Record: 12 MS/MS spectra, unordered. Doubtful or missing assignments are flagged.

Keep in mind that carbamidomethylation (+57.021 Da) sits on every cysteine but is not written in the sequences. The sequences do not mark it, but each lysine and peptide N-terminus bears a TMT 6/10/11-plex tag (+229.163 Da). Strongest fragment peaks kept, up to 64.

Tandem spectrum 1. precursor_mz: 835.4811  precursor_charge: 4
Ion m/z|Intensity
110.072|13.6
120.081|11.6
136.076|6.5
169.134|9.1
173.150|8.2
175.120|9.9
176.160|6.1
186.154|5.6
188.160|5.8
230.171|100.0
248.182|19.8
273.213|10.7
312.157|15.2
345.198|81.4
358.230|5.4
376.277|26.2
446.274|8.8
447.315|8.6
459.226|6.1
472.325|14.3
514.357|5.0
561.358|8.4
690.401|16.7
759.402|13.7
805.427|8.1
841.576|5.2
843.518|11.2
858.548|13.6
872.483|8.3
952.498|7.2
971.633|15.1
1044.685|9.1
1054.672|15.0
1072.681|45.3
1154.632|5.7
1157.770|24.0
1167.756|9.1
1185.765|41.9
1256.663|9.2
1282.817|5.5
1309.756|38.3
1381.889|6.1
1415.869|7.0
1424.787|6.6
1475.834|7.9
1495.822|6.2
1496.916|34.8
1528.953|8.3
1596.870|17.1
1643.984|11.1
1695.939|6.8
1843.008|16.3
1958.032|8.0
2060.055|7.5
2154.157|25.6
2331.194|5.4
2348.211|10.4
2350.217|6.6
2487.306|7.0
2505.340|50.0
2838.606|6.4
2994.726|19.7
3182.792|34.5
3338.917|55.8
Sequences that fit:
* QTWNLQGQALEQAIISQKPQLEK: probable, 90%
Source protein: Tyrosine-protein kinase SYK (SYK, P43405); Organism: Homo sapiens
Labelled peaks:
376.28 y(1)+
843.52 y(5)+
1415.87 y(8)+
1528.95 y(9)+
358.23 b(1)+
759.40 b(4)+
872.48 b(5)+
1256.66 b(9)+
3338.92 precursor+
230.17 intact tag
Probably co-isolated: NGVKITLPVDFVTADKFDENAK (4+), giving y(2)+ 447.32, y(3)+ 561.36, y(4)+ 690.40, y(5)+ 805.43, y(6)+ 952.50, y(7)+ 1309.76, y(8)+ 1424.79, y(9)+ 1495.82, y(10)+ 1596.87, y(11)+ 1695.94, y(12)+ 1843.01, y(13)+ 1958.03, y(15)+ 2154.16, y(21)+ 2994.73

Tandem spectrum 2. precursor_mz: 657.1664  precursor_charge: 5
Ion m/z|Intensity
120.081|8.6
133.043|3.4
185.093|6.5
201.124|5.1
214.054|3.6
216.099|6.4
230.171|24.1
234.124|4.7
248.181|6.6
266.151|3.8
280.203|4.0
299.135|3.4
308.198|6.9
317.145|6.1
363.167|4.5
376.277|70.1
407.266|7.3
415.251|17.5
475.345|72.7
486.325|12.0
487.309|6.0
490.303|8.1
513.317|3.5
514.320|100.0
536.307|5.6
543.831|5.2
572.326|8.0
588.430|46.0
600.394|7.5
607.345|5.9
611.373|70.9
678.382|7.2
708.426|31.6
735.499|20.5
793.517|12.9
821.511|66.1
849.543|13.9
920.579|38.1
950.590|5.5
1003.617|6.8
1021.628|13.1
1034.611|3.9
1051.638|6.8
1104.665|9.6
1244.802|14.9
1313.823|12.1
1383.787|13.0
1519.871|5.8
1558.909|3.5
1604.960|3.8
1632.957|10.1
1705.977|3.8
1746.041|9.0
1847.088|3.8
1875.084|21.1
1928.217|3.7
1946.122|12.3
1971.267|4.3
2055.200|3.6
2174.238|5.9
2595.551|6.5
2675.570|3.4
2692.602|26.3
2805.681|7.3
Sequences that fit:
* SAVLISSKPGCFIAGADINMLAACK: probable, 90%
Source protein: Trifunctional enzyme subunit alpha, mitochondrial (HADHA, P40939); Organism: Homo sapiens
Labelled peaks:
376.28 y(1)+
536.31 y(2)+
607.35 y(3)+
678.38 y(4)+
487.31 b(3)+
600.39 b(4)+
1244.80 b(8)+
1558.91 b(11)+
1705.98 b(12)+
120.08 immonium F
133.04 immonium C(cam)
230.17 intact tag

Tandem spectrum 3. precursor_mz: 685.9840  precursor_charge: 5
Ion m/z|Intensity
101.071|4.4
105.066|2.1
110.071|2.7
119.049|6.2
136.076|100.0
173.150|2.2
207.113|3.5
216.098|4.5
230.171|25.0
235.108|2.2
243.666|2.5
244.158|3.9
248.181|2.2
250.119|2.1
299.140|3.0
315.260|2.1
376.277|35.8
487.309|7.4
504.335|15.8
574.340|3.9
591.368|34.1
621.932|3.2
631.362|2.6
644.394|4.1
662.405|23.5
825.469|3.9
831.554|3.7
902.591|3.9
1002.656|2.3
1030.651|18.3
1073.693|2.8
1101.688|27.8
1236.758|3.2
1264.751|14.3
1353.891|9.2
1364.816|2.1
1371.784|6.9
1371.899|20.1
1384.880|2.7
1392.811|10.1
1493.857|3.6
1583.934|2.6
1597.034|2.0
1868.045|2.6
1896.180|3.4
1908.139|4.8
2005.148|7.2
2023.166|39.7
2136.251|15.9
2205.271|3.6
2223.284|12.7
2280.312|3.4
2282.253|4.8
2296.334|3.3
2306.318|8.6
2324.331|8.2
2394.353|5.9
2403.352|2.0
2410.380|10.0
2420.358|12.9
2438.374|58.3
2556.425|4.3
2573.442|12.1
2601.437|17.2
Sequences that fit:
* IMKAQAYQTGKDISTNYYASQK: confident, 99%
Source protein: Endoplasmin (HSP90B1, P14625); Organism: Homo sapiens
Labelled peaks:
376.28 y(1)+
504.34 y(2)+
591.37 y(3)+
662.41 y(4)+
825.47 y(5)+
831.55 b(3)+
902.59 b(4)+
1030.65 b(5)+
1101.69 b(6)+
1264.75 b(7)+
1392.81 b(8)+
1493.86 b(9)+
1908.14 b(11)+
2023.17 b(12)+
2136.25 b(13)+
2223.28 b(14)+
2324.33 b(15)+
2438.37 b(16)+
2601.44 b(17)+
487.31 y(2)-NH3+
244.16 y(2)-NH3++
574.34 y(3)-NH3+
644.39 y(4)-H2O+
2005.15 b(12)-H2O+
2205.27 b(14)-H2O+
2306.32 b(15)-H2O+
2420.36 b(16)-H2O+
315.26 a(1)+
1002.66 a(5)+
1073.69 a(6)+
1236.76 a(7)+
1364.82 a(8)+
2296.33 a(15)+
2410.38 a(16)+
2573.44 a(17)+
207.11 internal AY-CO
216.10 internal TN
235.11 internal AY
631.36 internal TGKD
101.07 immonium Q
136.08 immonium Y
230.17 intact tag

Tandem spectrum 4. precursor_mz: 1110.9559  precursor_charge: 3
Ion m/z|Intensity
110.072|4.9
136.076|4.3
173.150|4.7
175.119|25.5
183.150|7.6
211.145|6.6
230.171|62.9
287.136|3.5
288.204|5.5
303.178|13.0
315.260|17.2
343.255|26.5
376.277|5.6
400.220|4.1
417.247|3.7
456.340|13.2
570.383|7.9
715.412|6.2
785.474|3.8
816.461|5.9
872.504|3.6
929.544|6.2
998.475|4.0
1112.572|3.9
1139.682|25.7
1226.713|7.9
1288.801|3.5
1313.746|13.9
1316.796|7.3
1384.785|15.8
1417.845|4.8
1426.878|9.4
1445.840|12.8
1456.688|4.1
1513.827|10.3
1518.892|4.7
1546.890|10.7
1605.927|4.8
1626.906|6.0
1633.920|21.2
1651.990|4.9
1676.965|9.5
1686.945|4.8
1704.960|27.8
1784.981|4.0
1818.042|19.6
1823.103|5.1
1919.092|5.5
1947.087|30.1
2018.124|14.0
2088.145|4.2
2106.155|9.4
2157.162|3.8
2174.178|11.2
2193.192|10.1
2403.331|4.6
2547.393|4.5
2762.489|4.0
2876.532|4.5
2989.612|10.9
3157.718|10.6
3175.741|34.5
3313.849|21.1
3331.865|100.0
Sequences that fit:
* ILNSQSSKETSALEASSPLLTGQILER: confident, 99%
Source protein: Conserved oligomeric Golgi complex subunit 2 (COG2, Q14746); Organism: Homo sapiens
Labelled peaks:
175.12 y(1)+
417.25 y(3)+
715.41 y(6)+
816.46 y(7)+
929.54 y(8)+
1139.68 y(10)+
1226.71 y(11)+
1313.75 y(12)+
1384.79 y(13)+
1513.83 y(14)+
1626.91 y(15)+
1784.98 y(17)+
343.26 b(1)+
456.34 b(2)+
570.38 b(3)+
785.47 b(5)+
872.50 b(6)+
1316.80 b(8)+
1445.84 b(9)+
1546.89 b(10)+
1633.92 b(11)+
1704.96 b(12)+
1818.04 b(13)+
1947.09 b(14)+
2018.12 b(15)+
287.14 y(2)-NH3+
400.22 y(3)-NH3+
1686.95 b(12)-H2O+
2088.15 b(16)-NH3+
2174.18 b(17)-H2O+
315.26 a(1)+
1288.80 a(8)+
1417.85 a(9)+
1518.89 a(10)+
1605.93 a(11)+
1676.97 a(12)+
1919.09 a(14)+
183.15 internal PL-CO
211.15 internal PL
230.17 intact tag

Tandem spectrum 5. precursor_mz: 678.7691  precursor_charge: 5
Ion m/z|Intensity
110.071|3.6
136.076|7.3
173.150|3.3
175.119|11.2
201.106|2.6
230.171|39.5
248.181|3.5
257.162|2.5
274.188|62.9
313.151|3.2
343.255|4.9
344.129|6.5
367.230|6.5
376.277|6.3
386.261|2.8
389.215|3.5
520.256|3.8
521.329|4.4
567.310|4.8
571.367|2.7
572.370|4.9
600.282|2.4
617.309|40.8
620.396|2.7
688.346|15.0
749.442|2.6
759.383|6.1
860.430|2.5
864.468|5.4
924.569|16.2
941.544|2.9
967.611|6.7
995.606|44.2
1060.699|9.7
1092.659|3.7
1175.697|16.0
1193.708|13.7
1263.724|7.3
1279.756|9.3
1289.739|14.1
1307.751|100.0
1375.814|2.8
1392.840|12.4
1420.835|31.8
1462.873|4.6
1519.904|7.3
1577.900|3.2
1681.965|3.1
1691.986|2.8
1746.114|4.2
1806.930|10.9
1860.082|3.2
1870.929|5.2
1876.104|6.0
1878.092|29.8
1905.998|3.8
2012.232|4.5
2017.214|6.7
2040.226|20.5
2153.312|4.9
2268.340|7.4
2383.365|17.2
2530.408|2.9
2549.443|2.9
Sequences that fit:
* HAEKAPTNIVYKIDDM(ox)TAAPMDVR: confident, 99%
Source protein: Replication protein A 32 kDa subunit (RPA2, P15927); Organism: Homo sapiens
Labelled peaks:
175.12 y(1)+
274.19 y(2)+
389.22 y(3)+
520.26 y(4)+
617.31 y(5)+
688.35 y(6)+
759.38 y(7)+
860.43 y(8)+
1870.93 y(14)+
367.23 b(1)+
567.31 b(3)+
924.57 b(4)+
995.61 b(5)+
1092.66 b(6)+
1193.71 b(7)+
1307.75 b(8)+
1420.84 b(9)+
1519.90 b(10)+
2040.23 b(12)+
2153.31 b(13)+
2268.34 b(14)+
2383.37 b(15)+
2530.41 b(16)+
257.16 y(2)-NH3+
600.28 y(5)-NH3+
1806.93 y(14)-CH4SO+
1906.00 y(15)-CH4SO+
1175.70 b(7)-H2O+
1289.74 b(8)-H2O+
967.61 a(5)+
1279.76 a(8)+
1392.84 a(9)+
2012.23 a(12)+
313.15 internal PTN
344.13 internal PMD
521.33 internal YK
620.40 internal VYK
749.44 internal YKID
110.07 immonium H
136.08 immonium Y
230.17 intact tag

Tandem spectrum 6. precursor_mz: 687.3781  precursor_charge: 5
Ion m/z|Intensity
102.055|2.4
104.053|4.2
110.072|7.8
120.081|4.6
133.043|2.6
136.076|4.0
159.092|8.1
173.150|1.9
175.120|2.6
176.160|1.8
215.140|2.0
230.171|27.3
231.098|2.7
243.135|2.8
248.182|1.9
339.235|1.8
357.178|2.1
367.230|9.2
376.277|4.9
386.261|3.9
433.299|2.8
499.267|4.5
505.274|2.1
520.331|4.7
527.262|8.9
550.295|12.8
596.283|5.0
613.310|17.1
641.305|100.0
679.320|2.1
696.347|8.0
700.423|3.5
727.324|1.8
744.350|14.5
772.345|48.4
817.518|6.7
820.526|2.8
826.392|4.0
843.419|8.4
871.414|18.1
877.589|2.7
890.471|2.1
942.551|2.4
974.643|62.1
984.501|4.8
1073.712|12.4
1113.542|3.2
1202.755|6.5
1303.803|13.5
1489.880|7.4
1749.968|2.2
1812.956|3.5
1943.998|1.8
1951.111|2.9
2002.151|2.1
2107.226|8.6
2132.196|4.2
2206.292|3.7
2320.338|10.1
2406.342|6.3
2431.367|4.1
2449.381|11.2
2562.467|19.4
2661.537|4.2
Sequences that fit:
* HCNMVLENVKEMWTEVPKSGK: confident, 99%
Source protein: Small nuclear ribonucleoprotein Sm D2 (SNRPD2, P62316); Organism: Homo sapiens
Labelled peaks:
376.28 y(1)+
433.30 y(2)+
520.33 y(3)+
877.59 y(4)+
974.64 y(5)+
1073.71 y(6)+
1202.76 y(7)+
1303.80 y(8)+
1489.88 y(9)+
1749.97 y(11)+
2107.23 y(12)+
2206.29 y(13)+
2320.34 y(14)+
2449.38 y(15)+
2562.47 y(16)+
2661.54 y(17)+
367.23 b(1)+
527.26 b(2)+
641.31 b(3)+
772.35 b(4)+
871.41 b(5)+
984.50 b(6)+
1113.54 b(7)+
1812.96 b(11)+
1944.00 b(12)+
2431.37 y(15)-H2O+
339.24 a(1)+
499.27 a(2)+
613.31 a(3)+
744.35 a(4)+
843.42 a(5)+
215.14 internal LE-CO
231.10 internal TE
243.14 internal LE
357.18 internal LEN
700.42 internal ENVK
102.06 immonium E
104.05 immonium M
110.07 immonium H
133.04 immonium C(cam)
159.09 immonium W
230.17 intact tag

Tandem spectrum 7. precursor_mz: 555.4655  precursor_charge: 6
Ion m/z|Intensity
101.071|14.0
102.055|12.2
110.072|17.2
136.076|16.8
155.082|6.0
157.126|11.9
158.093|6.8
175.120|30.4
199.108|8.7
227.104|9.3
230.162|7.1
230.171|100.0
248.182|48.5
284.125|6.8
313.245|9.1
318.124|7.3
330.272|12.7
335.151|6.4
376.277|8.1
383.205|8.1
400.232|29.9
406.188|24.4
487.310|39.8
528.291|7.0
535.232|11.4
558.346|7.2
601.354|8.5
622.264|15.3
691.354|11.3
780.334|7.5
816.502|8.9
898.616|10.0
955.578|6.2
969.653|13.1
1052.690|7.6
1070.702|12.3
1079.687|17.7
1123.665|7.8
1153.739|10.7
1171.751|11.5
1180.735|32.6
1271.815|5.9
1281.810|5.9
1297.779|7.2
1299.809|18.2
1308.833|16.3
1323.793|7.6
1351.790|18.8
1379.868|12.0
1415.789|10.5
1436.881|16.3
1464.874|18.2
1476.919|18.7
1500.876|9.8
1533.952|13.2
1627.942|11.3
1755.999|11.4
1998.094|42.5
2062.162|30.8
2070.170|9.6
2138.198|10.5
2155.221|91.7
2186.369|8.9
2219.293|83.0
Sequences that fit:
* KENSGAAEKPVTIHATPEGTSEACR: probable, 90%
Source protein: Insulin-like growth factor 2 mRNA-binding protein 2 (IGF2BP2, Q9Y6M1); Organism: Homo sapiens
Labelled peaks:
175.12 y(1)+
335.15 y(2)+
406.19 y(3)+
535.23 y(4)+
622.26 y(5)+
780.33 y(7)+
158.09 y(1)-NH3+
318.12 y(2)-NH3+
102.06 immonium E
110.07 immonium H
230.17 intact tag

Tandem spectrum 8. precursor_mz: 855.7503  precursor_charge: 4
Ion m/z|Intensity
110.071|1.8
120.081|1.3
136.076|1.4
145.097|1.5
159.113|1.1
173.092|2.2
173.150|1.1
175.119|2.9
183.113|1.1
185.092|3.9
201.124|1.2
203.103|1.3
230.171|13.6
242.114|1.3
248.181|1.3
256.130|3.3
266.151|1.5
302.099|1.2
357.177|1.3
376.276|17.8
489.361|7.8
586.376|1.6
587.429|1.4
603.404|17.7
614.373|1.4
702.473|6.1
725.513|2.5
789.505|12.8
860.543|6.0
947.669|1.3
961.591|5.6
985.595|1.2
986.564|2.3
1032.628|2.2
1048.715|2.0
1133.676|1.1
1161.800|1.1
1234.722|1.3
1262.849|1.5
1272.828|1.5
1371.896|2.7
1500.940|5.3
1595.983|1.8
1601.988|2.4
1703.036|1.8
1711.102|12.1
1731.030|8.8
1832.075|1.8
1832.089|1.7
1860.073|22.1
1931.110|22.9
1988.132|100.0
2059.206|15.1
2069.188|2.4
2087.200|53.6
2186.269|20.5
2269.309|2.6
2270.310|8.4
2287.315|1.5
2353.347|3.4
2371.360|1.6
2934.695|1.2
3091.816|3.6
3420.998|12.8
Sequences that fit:
* KAEKQVETEEAGVVTTATASVNLK: confident, 99%
Source protein: PC4 and SFRS1-interacting protein (PSIP1, O75475); Organism: Homo sapiens
Labelled peaks:
376.28 y(1)+
489.36 y(2)+
603.40 y(3)+
702.47 y(4)+
789.51 y(5)+
860.54 y(6)+
961.59 y(7)+
1032.63 y(8)+
1133.68 y(9)+
1234.72 y(10)+
587.43 b(1)+
1272.83 b(5)+
1371.90 b(6)+
1500.94 b(7)+
1601.99 b(8)+
1731.03 b(9)+
1860.07 b(10)+
1931.11 b(11)+
1988.13 b(12)+
2087.20 b(13)+
2186.27 b(14)+
2287.32 b(15)+
586.38 y(3)-NH3+
2069.19 b(13)-H2O+
2269.31 b(15)-H2O+
2270.31 b(15)-NH3+
1703.04 a(9)+
1832.08 a(10)+
2059.21 a(13)+
145.10 internal TA-CO
173.09 internal TA
183.11 internal VT-H2O
185.09 internal TT-H2O
201.12 internal VT
203.10 internal TT
357.18 internal QVE
230.17 intact tag

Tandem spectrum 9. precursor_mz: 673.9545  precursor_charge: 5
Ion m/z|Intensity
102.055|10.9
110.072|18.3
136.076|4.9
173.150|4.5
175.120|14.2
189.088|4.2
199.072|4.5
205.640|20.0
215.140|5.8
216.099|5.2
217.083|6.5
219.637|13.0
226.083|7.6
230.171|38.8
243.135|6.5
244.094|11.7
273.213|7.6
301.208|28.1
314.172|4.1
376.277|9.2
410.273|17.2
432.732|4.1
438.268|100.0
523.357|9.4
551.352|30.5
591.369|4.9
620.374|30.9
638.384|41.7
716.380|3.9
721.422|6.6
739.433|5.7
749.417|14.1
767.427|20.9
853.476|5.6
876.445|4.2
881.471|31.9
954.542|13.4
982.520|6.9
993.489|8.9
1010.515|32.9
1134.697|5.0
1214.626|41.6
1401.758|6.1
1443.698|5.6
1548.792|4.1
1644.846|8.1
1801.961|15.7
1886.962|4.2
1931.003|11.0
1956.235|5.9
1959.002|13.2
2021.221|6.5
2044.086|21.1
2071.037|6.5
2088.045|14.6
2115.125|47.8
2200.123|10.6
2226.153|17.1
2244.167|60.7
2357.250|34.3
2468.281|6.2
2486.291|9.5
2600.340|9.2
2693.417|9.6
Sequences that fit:
* AHLSENELEALEKNDMEQMKYR: confident, 99%
Source protein: RNA-binding protein 10 (RBM10, P98175); Organism: Homo sapiens
Labelled peaks:
175.12 y(1)+
954.54 y(5)+
1214.63 y(7)+
1443.70 y(9)+
301.21 b(1)+
438.27 b(2)+
219.64 b(2)++
551.35 b(3)+
638.38 b(4)+
767.43 b(5)+
881.47 b(6)+
1010.52 b(7)+
2226.15 y(14)-NH3+
2468.28 y(16)-NH3+
620.37 b(4)-H2O+
749.42 b(5)-H2O+
993.49 b(7)-NH3+
1548.79 b(12)-NH3+
273.21 a(1)+
410.27 a(2)+
523.36 a(3)+
739.43 a(5)+
853.48 a(6)+
982.52 a(7)+
189.09 internal SE-CO
199.07 internal SE-H2O
215.14 internal EL-CO
216.10 internal EN-CO
217.08 internal SE
226.08 internal EN-H2O
243.14 internal EL
244.09 internal EN
314.17 internal LEA
716.38 internal EKND
102.06 immonium E
110.07 immonium H
136.08 immonium Y
230.17 intact tag

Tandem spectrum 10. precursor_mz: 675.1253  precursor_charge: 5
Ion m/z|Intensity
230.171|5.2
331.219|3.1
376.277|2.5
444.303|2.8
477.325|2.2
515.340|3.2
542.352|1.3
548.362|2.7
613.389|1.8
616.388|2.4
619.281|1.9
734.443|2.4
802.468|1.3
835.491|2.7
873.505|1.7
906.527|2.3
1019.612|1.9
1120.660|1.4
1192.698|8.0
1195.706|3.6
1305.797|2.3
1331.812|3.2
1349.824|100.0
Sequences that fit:
* LQAALDDEEAGGRPAM(ox)EPGNGSLDLGGDSAGR: possible, 60%
* another sequence or form: possible, 40%
Labelled peaks:
619.28 y(7)+
542.35 b(3)+
613.39 b(4)+
230.17 intact tag

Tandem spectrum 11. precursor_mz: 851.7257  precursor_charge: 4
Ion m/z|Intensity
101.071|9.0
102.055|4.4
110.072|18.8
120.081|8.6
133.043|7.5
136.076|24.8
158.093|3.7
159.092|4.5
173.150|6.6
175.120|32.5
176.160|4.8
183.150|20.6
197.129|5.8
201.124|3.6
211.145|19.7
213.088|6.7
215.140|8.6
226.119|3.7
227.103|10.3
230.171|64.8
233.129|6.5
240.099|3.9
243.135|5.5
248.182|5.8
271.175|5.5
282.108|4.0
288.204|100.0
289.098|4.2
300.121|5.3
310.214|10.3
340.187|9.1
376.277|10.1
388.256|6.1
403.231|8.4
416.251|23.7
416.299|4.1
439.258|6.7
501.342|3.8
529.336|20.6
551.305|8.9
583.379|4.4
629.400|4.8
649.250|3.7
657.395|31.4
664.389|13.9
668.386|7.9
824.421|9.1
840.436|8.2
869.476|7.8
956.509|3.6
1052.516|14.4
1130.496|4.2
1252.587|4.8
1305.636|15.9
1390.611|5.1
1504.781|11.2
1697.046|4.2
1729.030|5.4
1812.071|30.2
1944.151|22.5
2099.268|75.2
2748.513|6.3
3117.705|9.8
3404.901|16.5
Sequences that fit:
* WLQPDSYADPQKTSLILNKDDIR: probable, 90%
Source protein: E3 ubiquitin-protein ligase MYCBP2 (MYCBP2, O75592); Organism: Homo sapiens
Labelled peaks:
175.12 y(1)+
288.20 y(2)+
403.23 y(3)+
2099.27 y(14)+
416.25 b(1)+
529.34 b(2)+
657.40 b(3)+
869.48 b(5)+
956.51 b(6)+
1305.64 b(9)+
158.09 y(1)-NH3+
271.18 y(2)-NH3+
388.26 a(1)+
501.34 a(2)+
629.40 a(3)+
201.12 internal SL
213.09 internal PD
226.12 internal QP
282.11 internal PDS-H2O
300.12 internal PDS
583.38 internal PQK
649.25 internal PDSYAD
101.07 immonium Q
136.08 immonium Y
159.09 immonium W
230.17 intact tag

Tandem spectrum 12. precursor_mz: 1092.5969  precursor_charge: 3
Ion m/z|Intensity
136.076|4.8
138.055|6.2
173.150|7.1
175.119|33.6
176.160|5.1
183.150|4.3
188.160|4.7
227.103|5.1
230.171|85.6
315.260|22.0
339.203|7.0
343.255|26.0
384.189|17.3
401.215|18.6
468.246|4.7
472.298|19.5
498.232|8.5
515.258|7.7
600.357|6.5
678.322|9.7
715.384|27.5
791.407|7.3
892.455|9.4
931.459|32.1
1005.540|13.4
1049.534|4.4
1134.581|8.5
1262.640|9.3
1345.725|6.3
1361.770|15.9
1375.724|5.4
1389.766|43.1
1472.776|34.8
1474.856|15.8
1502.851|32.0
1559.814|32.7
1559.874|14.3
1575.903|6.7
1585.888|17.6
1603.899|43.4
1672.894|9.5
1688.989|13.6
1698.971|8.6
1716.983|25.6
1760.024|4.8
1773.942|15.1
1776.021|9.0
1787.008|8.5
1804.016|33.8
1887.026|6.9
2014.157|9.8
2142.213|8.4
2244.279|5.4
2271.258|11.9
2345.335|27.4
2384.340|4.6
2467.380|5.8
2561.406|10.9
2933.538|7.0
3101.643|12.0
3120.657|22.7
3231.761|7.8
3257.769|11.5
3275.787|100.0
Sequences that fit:
* IEQDTDTKITISPLQELTLYNPER: confident, 99%
Source protein: Insulin-like growth factor 2 mRNA-binding protein 3 (IGF2BP3, O00425); Organism: Homo sapiens
Labelled peaks:
175.12 y(1)+
401.22 y(3)+
515.26 y(4)+
678.32 y(5)+
791.41 y(6)+
892.46 y(7)+
1005.54 y(8)+
1134.58 y(9)+
1262.64 y(10)+
1375.72 y(11)+
1472.78 y(12)+
1559.81 y(13)+
1672.89 y(14)+
1773.94 y(15)+
1887.03 y(16)+
2244.28 y(17)+
2345.34 y(18)+
2561.41 y(20)+
2933.54 y(23)+
343.26 b(1)+
472.30 b(2)+
600.36 b(3)+
715.38 b(4)+
931.46 b(6)+
1389.77 b(8)+
1502.85 b(9)+
1603.90 b(10)+
1716.98 b(11)+
1804.02 b(12)+
2014.16 b(14)+
2142.21 b(15)+
2271.26 b(16)+
2384.34 b(17)+
384.19 y(3)-NH3+
498.23 y(4)-NH3+
1585.89 b(10)-H2O+
1698.97 b(11)-H2O+
2467.38 b(18)-H2O+
315.26 a(1)+
1361.77 a(8)+
1474.86 a(9)+
1575.90 a(10)+
1688.99 a(11)+
1776.02 a(12)+
3275.79 precursor+
227.10 internal PE
339.20 internal PLQ
468.25 internal PLQE
136.08 immonium Y
230.17 intact tag

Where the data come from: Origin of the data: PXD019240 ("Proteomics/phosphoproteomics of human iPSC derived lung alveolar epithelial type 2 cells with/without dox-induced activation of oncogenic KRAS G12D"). The origin of the sample is Homo sapiens. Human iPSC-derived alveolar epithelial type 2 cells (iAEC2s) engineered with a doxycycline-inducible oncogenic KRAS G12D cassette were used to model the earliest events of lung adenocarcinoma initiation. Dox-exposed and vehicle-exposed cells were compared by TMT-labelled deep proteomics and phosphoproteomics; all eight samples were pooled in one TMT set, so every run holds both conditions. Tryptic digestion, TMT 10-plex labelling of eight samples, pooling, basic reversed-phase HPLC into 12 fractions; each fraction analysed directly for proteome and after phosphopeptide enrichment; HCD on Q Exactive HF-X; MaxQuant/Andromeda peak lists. For digestion, trypsin was used. Acquired on Q Exactive HF-X. Fragment peaks have been charge-reduced to 1+ wherever their charge could be determined.